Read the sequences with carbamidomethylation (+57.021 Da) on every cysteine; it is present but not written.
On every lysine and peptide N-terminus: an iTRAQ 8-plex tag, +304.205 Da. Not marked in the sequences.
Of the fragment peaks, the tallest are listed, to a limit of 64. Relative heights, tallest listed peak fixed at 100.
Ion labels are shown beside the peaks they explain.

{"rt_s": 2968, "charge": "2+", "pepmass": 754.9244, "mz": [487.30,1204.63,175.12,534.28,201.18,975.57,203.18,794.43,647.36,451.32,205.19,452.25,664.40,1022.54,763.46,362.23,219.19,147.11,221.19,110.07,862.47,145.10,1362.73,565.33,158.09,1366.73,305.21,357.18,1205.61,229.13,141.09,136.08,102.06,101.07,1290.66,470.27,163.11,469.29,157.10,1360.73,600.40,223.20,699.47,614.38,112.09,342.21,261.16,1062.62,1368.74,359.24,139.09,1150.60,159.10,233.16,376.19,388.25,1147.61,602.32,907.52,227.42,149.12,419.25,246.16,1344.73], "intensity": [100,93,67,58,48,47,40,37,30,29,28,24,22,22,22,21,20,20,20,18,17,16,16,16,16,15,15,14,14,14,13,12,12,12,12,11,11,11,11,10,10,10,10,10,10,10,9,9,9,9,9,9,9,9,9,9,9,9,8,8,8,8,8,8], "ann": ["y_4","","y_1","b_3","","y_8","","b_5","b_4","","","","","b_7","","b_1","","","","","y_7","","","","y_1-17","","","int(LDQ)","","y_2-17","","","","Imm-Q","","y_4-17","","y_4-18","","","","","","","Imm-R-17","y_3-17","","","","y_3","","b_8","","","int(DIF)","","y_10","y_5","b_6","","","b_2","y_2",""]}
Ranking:
1. GGDIFLDQLAR: 99%
Formula: C60[13C]7H109N18[15N]O20
Error: +2.7 ppm
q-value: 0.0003
Precursor neutral mass: 1507.834 Da

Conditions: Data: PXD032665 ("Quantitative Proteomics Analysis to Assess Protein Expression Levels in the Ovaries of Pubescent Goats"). The analysed material came from Capra hircus. Proteins were proteolysed with trypsin. Instrument | Q Exactive HF.